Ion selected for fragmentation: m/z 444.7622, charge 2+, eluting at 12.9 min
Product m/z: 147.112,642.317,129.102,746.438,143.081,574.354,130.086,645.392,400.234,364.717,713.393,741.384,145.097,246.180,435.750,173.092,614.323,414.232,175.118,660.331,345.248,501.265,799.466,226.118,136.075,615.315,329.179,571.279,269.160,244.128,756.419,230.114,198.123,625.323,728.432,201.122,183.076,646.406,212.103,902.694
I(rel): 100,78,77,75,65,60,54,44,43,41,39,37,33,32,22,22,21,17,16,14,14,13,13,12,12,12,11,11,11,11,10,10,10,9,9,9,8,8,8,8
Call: AATATQVVK (confidence 0.99)
Calculated mass: 887.5076 Da
Matched intensity: 70%
Backbone bonds with an ion: 6 of 8
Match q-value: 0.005
Taxon: Caenorhabditis elegans
Precursor neutral mass: 887.510 Da
Marked peaks:
y1-18 129.102
y1-17 130.086
b2 143.081
int AT-28 145.097
y1 147.112
int AT 173.092
int TQ-18 212.103
b3-18 226.118
int TQ 230.114
b3 244.128
y2 246.180
int TQV 329.179
y3 345.248
y7-18(2+) 364.717
y8-18(2+) 400.234
parent-18(2+) 435.750
y5 574.354
b7-18 625.323
y6 645.392
y7-18 728.432
y7 746.438
y8-18 799.466

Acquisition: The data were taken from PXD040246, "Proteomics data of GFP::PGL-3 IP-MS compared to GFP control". In terms of species, the sample is from Caenorhabditis elegans. Experimental condition: material: embryos; treatment: heat stress (26 °C); extract: GFP-Trap immunoprecipitation. Proteolysis: trypsin. MS2 spectra: HCD, acquired on Orbitrap Exploris 480.